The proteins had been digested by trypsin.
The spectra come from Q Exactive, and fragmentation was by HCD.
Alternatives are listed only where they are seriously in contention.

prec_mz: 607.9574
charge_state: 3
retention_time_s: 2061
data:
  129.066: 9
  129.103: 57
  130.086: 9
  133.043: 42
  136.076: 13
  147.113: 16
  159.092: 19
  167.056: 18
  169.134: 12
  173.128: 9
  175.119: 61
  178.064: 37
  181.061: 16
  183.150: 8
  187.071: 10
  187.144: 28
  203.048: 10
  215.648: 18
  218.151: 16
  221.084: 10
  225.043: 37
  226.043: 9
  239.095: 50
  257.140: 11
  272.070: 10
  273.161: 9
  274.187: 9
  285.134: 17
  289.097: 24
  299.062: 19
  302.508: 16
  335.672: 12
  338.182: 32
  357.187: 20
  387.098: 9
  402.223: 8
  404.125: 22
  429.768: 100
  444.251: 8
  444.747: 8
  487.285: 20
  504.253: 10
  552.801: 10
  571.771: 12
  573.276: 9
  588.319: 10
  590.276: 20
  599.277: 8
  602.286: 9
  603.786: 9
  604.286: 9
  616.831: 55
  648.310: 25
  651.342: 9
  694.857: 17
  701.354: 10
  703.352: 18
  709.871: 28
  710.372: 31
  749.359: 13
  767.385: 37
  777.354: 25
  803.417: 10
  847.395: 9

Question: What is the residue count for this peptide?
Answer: Length: 16 residues.

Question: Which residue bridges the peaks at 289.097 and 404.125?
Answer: gap=115.028; residue=aspartate (D); residue mass=115.027

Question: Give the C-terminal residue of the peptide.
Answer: R, that is, arginine.

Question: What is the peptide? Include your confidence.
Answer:
1) C[Carbamidomethyl]QDWGAMDAKAGSLRR [99%]

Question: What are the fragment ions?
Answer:
y8^2	429.768
y1	175.119
y12^2	616.831
a1	133.043
y14^2	767.385
y13^2 M+1	710.372
y13^2	709.871
b2	289.097
b3	404.125
y9^2	487.285
imm W	159.092
y11^2	588.319
b2-17	272.070
y10^2	552.801
y13-17^2	701.354
prec-17^3	602.286
b3-17	387.098